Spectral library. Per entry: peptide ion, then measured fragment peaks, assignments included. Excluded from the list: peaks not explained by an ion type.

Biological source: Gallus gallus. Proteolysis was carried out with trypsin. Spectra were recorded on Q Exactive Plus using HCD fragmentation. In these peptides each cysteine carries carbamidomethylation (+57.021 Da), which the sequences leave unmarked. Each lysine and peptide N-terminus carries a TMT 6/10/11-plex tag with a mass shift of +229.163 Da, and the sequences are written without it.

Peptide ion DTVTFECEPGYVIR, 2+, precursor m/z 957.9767
136.075(157) <imm Y>
155.081(130) <PG internal>
158.091(115) <y1-NH3>
175.119(637) <y1>
230.170(632) <intact tag>
288.201(111) <y2>
318.144(205) <PGY internal>
345.196(716) <b1>
417.212(204) <PGYV internal>
418.250(209) <a2>
446.244(644) <b2>
517.318(196) <a3>
527.302(83) <b3-H2O>
545.312(431) <b3>
628.354(129) <b4-H2O>
646.359(278) <b4>
687.378(115) <y6-NH3>
704.406(999) <y6>
765.427(79) <a5>
775.417(90) <b5-H2O>
793.431(199) <b5>
894.479(324) <a6>
922.470(396) <b6>
948.958(118) <prec-H2O^2>
949.472(275) <prec-NH3^2>
993.482(262) <y8>
1082.489(168) <b7>
1122.509(133) <y9>
1211.540(424) <b8>
1269.578(167) <y10>
1270.588(187) <y10 M+1>
1370.635(338) <y11>
1570.758(292) <y13>
Confidence in the match: 0.99

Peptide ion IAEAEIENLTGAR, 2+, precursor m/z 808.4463
102.055(32) <imm E>
158.092(65) <y1-NH3>
175.118(168) <y1>
230.169(999) <intact tag>
286.150(54) <y3-NH3>
303.176(42) <y3>
315.258(353) <a1>
343.253(425) <b1>
387.196(51) <y4-NH3>
414.289(123) <b2>
543.335(116) <b3>
614.374(80) <b4>
631.350(116) <y6>
715.412(43) <a5>
743.411(243) <b5>
760.390(48) <y7>
799.437(129) <prec-H2O^2>
856.496(118) <b6>
873.479(120) <y8>
1002.512(55) <y9>
1073.558(155) <y10>
1099.580(70) <b8>
1202.612(98) <y11>
1273.631(379) <y12>
Confidence in the match: 0.99

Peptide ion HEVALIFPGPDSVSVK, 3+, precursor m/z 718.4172
110.071(52) <imm H>
120.081(397) <imm F>
155.081(150) <PG internal>
213.086(137) <PD internal>
230.169(240) <intact tag>
270.108(70) <GPD internal>
282.107(81) <PDS-H2O internal>
298.173(125) <b3^2>
300.119(86) <PDS internal>
302.148(37) <FPG internal>
333.691(383) <b4^2>
339.233(34) <a1>
357.139(36) <GPDS internal>
367.160(239) <PGPD internal>
367.227(90) <b1>
376.275(515) <y1>
390.232(196) <b5^2>
454.192(54) <PGPDS internal>
468.274(26) <a2>
471.773(29) <y7-H2O^2>
475.343(243) <y2>
480.779(112) <y7^2>
496.270(165) <b2>
509.290(26) <y8^2>
548.813(47) <y9-H2O^2>
557.818(333) <y9^2>
562.375(835) <y3>
588.341(54) <b9-H2O^2>
595.341(248) <b3>
631.354(64) <y10^2>
661.443(177) <y4>
666.376(707) <b4>
748.475(252) <y5>
751.462(84) <a5>
779.459(999) <b5>
863.497(91) <y6>
892.544(519) <b6>
960.550(140) <y7>
1017.572(176) <y8>
1039.612(186) <b7>
1096.608(27) <y9-H2O>
1114.629(292) <y9>
1261.695(28) <y10>
Confidence in the match: 0.99